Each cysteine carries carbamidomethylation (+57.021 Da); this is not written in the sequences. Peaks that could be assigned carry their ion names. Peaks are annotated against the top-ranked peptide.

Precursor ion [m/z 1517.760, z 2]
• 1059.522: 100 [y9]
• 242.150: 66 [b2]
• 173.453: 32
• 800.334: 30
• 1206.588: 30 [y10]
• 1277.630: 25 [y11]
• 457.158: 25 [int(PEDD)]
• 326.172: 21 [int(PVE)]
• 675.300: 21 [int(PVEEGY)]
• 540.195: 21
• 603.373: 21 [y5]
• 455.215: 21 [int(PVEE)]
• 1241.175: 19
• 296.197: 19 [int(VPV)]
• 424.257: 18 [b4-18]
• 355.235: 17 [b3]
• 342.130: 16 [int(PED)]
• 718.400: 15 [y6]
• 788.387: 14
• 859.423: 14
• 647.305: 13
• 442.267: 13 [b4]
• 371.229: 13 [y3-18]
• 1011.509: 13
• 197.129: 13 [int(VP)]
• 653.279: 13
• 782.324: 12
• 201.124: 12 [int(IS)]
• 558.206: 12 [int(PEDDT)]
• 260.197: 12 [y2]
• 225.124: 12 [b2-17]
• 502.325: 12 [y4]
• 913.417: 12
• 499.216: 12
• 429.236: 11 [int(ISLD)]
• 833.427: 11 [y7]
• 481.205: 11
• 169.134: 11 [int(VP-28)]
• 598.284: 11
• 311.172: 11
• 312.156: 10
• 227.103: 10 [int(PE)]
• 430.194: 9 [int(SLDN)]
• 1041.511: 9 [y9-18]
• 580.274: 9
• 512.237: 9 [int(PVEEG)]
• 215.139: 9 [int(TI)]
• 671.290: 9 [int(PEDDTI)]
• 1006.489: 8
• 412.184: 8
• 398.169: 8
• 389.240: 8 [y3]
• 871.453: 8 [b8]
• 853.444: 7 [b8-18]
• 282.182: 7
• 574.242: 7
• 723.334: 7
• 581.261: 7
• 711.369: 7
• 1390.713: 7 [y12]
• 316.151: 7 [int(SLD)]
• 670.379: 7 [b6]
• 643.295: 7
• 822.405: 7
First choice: LQISLDNSVPVEEGYIAFPEDDTIEIK
Confidence: 99%
Elemental formula: C136H212N30O48
Bond coverage: 15 of 26
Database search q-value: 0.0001
Organism: Fusobacterium nucleatum
Neutral mass: 3033.505 Da
Residues whose order the peaks leave open: L1-Q2, L5-D6, N7-S8, V9-Y15, P19-E20, I26-K27

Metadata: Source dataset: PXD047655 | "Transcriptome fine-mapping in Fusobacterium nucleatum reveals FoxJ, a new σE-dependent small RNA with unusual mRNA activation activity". This sample is of Fusobacterium nucleatum subsp. nucleatum ATCC 23726 origin. Sample conditions: strain: ATCC 23726; material: cells; genome: NZ_CP028109.1. Digestion: trypsin. The spectra come from Orbitrap Fusion, and fragmentation was by HCD.